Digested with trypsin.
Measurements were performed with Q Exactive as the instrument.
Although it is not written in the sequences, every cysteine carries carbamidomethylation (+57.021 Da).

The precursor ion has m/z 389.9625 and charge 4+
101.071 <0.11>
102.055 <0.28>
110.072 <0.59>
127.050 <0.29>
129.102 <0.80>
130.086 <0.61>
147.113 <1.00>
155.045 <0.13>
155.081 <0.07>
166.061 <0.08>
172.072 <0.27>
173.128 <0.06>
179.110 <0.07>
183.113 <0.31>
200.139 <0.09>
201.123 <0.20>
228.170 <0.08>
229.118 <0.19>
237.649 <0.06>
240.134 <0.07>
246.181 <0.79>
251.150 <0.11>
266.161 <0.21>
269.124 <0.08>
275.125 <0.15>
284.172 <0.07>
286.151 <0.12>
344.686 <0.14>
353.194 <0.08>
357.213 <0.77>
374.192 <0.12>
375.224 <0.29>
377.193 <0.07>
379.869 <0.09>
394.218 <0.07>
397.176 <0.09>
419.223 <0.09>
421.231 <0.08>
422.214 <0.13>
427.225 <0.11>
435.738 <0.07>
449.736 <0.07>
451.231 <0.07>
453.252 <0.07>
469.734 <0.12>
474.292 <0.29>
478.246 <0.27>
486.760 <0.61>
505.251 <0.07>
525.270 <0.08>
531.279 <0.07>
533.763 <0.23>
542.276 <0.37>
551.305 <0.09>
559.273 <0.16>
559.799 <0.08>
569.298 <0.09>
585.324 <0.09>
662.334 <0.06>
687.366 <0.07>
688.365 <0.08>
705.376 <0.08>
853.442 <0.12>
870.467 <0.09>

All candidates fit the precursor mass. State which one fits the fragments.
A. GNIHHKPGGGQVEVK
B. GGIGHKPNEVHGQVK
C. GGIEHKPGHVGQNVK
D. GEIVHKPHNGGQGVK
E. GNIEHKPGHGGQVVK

A: GNIHHKPGGGQVEVK. The b and y ions that match come to 14 for A, 3 for B, 2 for C, 2 for D and 4 for E.

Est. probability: 0.99
Labelled peaks:
ion	m/z
Q immonium	101.071
E immonium	102.055
H immonium	110.072
y1-H2O	129.102
y1-NH3	130.086
y1	147.113
b2-NH3	155.045
internal PG	155.081
b2	172.072
y3-H2O^2	179.110
internal VE-CO	201.123
y2-H2O	228.170
internal VE	229.118
y4^2	237.649
y2	246.181
internal IH	251.150
internal HK	266.161
internal PGGG	269.124
internal HH	275.125
y3-H2O	357.213
y3	375.224
a4	394.218
b4	422.214
y9-NH3^2	427.225
y9^2	435.738
b9^2	449.736
b10-NH3^2	469.734
y4	474.292
b10^2	478.246
a5	531.279
b11-NH3^2	533.763
b11^2	542.276
b5	559.273
y11-NH3^2	559.799
y5-NH3	585.324
b6	687.366
y9-NH3	853.442
y9	870.467